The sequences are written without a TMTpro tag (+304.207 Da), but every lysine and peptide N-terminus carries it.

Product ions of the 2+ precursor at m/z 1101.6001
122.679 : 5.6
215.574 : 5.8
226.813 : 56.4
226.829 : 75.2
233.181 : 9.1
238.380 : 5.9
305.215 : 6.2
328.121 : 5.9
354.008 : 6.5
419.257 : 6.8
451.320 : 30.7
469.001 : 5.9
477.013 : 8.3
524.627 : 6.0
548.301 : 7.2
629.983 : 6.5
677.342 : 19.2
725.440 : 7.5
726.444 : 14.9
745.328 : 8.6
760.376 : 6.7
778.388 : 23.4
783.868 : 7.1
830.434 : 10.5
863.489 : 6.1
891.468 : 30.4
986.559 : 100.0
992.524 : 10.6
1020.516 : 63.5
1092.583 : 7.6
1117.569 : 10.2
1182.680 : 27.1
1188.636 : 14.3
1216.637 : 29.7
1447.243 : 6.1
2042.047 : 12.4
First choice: NEETLEPVPYFQK
Estimated probability: 99%
PTMs: only the fixed ones
Precursor mass error: -0.4 ppm
Cleavages seen: 10 of 12
Observed mass: 2201.186 Da
Annotation: 305.215 = tag ion, 419.257 = b1, 451.320 = y1, 548.301 = b2, 677.342 = b3, 726.444 = y3, 760.376 = b4-H2O, 778.388 = b4, 891.468 = b5, 986.559 = y5, 992.524 = a6, 1020.516 = b6, 1117.569 = b7, 1182.680 = y7, 1188.636 = a8, 1216.637 = b8

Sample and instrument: Enzymatic digestion was performed using trypsin. Spectra were acquired on Orbitrap Fusion Lumos.